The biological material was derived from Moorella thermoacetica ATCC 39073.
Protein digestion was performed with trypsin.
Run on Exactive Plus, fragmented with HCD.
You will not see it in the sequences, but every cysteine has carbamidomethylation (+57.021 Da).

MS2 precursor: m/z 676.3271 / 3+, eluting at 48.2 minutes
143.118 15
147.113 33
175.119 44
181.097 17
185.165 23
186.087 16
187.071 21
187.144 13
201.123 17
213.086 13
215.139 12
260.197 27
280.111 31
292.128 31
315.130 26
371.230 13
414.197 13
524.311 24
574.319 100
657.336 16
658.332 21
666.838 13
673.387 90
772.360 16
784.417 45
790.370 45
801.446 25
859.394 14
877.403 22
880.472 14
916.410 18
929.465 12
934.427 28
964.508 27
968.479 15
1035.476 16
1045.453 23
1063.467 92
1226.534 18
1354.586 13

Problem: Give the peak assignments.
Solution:
147.113 → y1
260.197 → y2
574.319 → y5
673.387 → y6
801.446 → y7
964.508 → y8
790.370 → b6
877.403 → b7
934.427 → b8
1063.467 → b9
1226.534 → b10
1354.586 → b11
371.230 → y3-H2O
784.417 → y7-NH3
657.336 → b5-H2O
772.360 → b6-H2O
859.394 → b7-H2O
916.410 → b8-H2O
1045.453 → b9-H2O
1035.476 → a9
186.087 → int GQ
187.071 → int GE
292.128 → int YQ
315.130 → int GQE
414.197 → int VGQE

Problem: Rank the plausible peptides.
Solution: EFRLEN[Deamidated]SGEYQVGQEIK, probability 0.99

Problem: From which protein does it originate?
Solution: Large ribosomal subunit protein uL3 (rplC, Q2RFP7), residues 82 to 98.

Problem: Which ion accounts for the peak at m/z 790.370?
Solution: The ion at m/z 790.370 is b6, corresponding to the first 6 residues (EFRLEN), charge 1+.

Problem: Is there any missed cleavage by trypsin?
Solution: 1 skipped, after R3.

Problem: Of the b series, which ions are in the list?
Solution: b6, b7, b8, b9, b10 and b11.